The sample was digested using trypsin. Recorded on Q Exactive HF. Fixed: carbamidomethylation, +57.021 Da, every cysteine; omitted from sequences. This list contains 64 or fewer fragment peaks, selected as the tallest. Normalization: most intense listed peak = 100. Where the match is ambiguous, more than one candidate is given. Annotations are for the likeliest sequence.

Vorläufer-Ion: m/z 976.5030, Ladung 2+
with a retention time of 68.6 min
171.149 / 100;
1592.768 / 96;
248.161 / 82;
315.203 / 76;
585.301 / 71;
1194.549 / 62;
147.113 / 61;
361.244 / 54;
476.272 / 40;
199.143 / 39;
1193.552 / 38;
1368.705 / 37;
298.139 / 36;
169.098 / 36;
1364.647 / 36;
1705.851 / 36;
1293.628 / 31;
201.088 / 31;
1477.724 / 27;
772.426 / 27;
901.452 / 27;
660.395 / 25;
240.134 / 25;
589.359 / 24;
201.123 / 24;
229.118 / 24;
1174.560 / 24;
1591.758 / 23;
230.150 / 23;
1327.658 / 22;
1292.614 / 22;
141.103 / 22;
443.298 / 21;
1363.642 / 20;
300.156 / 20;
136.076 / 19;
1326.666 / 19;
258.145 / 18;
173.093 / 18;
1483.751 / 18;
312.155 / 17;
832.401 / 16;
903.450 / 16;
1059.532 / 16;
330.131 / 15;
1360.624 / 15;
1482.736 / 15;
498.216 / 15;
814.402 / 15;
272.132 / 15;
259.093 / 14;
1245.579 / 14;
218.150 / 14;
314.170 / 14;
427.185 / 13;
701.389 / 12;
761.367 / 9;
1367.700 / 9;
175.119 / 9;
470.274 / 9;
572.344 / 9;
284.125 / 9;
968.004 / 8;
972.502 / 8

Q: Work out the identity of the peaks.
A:
ion	m/z
y1 +K	147.113
y2 +T	248.161
y3 +L	361.244
y4 +D	476.272
y5 +L	589.359
y6 +A	660.395
y12	1367.700
y13 +D	1482.736
b2 +RD	272.132
b4 +VV	470.274
b5 +D	585.301
b7 +TQ	814.402
b10 +SYE	1193.552
b11 +V	1292.614
b12 +A	1363.642
b14 +LD	1591.758
b16++ +LT	903.450
y2-H2O	230.150
prec-NH3++	968.004
int(EVA)	300.156
int(DVV)	314.170
Imm-Y	136.076
b11 iso1	1293.628
y13 iso1	1483.751

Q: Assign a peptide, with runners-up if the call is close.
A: RDVVDTQSYEVALDLTK (confidence 0.99)

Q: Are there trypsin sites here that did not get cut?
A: Missed cleavages: 1; C-terminal to R1.

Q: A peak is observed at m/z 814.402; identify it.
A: It is b7 at m/z 814.402: the first 7 residues (RDVVDTQ), charge 1+.

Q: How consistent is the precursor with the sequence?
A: theoretical_mz=976.5022; error=+0.8 ppm.

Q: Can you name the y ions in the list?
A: y1, y2, y3, y4, y5, y6, y12 and y13.